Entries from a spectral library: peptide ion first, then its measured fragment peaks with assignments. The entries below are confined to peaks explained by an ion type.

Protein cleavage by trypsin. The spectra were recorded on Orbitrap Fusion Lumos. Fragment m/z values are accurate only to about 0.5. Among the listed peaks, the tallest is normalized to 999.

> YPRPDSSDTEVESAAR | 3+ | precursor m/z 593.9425
136.0 515 imm Y
175.2 722 y1
229.1 258 y2-NH3
246.4 381 y2
317.2 468 y3
404.2 627 y4
405.2 210 y4 M+1
515.4 201 y5-H2O
533.3 999 y5
534.3 354 y5 M+1
576.3 633 y11(2+)
632.4 730 y6
633.4 291 y6 M+1
761.5 228 y7
918.4 374 b8
919.5 238 b8 M+1
Estimated confidence: 99%